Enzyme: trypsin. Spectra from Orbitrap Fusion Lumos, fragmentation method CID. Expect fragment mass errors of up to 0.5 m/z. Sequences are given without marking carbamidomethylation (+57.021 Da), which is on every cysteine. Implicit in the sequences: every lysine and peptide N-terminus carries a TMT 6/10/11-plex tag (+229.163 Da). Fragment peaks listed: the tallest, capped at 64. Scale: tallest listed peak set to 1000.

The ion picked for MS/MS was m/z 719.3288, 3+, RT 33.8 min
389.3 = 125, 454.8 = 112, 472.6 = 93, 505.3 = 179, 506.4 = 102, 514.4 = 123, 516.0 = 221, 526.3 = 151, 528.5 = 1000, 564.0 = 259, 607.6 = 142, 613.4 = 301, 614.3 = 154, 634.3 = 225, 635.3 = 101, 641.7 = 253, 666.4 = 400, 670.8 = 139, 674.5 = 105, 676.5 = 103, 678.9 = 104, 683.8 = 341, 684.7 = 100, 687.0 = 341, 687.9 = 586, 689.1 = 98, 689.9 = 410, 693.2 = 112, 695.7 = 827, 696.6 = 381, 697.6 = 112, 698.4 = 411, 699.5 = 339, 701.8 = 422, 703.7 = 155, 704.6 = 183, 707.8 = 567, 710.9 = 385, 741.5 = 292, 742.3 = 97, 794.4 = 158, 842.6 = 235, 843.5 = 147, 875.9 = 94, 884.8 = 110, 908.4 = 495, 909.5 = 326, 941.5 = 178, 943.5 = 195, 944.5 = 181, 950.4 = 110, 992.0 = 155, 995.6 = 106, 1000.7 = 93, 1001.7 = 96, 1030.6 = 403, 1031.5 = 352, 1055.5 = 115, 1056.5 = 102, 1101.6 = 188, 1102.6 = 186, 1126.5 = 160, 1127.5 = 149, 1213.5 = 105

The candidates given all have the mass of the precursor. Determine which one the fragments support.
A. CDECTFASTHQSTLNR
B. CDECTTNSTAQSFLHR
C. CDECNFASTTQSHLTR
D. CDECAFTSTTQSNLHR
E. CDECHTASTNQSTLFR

Pick C, CDECNFASTTQSHLTR.

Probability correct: 99%
Annotation: y3+ 389.3, y8++ 472.6, b2+ 505.3, y9++ 516.0, y4+ 526.3, b8++ 607.6, y5+ 613.4, y5+ isotope 614.3, b3+ 634.3, b3+ isotope 635.3, y6+ 741.5, y6+ isotope 742.3, b4+ 794.4, y7+ 842.6, y7+ isotope 843.5, b5+ 908.4, b5+ isotope 909.5, y8+ 943.5, y9+ 1030.6, b6+ 1055.5, y10+ 1101.6, b7+ 1126.5, b8+ 1213.5